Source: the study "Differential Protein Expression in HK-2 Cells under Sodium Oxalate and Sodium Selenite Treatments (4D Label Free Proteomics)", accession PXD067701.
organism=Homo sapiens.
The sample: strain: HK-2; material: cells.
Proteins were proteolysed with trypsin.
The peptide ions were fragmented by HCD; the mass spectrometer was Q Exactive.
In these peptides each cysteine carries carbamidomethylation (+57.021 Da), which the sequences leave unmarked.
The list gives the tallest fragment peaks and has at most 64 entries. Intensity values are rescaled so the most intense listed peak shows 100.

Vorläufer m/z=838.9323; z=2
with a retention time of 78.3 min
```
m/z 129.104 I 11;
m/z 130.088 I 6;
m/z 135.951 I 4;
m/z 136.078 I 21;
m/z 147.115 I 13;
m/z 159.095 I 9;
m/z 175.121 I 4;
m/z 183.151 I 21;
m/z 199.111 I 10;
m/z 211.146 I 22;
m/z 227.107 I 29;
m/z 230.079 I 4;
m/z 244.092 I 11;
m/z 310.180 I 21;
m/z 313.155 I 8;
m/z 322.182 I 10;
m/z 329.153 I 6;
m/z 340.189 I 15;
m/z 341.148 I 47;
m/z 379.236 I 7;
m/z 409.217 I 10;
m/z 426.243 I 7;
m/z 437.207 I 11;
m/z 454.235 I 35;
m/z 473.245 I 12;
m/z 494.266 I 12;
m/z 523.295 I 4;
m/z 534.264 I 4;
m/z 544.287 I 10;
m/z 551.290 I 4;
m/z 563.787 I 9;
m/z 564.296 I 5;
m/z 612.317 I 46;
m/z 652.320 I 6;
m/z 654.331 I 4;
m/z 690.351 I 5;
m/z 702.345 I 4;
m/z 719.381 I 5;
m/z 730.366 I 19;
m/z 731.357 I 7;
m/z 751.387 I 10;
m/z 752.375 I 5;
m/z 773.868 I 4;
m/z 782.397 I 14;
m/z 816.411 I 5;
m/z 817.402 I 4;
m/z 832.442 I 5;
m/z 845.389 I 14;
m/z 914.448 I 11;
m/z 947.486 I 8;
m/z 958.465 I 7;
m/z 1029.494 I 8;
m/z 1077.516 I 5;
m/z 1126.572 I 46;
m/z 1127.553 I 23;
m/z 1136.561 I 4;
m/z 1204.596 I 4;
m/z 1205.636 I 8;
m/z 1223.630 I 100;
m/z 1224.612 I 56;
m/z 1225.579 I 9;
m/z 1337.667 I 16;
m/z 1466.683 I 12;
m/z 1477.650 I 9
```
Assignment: LPENPPAIDWAYYK
Confidence in the match: 99%
Alternative assignments: none found
Modifications: none | Bond coverage: 12 of 13 | Peptide ends: one end was not made by the enzyme
Fragment annotation: 147.12 -> y1, 310.18 -> y2, 473.25 -> y3, 544.29 -> y4, 730.37 -> y5, 845.39 -> y6, 958.47 -> y7, 1126.57 -> y9, 563.79 -> y9++, 1223.63 -> y10, 612.32 -> y10++, 1337.67 -> y11, 1466.68 -> y12, 782.40 -> y13++, 211.15 -> b2, 340.19 -> b3, 454.24 -> b4, 551.29 -> b5, 719.38 -> b7, 947.49 -> b9, 1204.60 -> b11, 129.10 -> y1-H2O, 130.09 -> y1-NH3, 1205.64 -> y10-H2O, 773.87 -> y13-NH3++, 322.18 -> b3-H2O, 437.21 -> b4-NH3, 534.26 -> b5-NH3, 702.35 -> b7-NH3, 183.15 -> a2, 426.24 -> a4, 523.30 -> a5, 199.11 -> internal PE-CO, 227.11 -> internal PE, 341.15 -> internal PEN, 379.24 -> internal PPAI, 494.27 -> internal PPAID, 654.33 -> internal PAIDWA, 136.08 -> Y immonium, 159.10 -> W immonium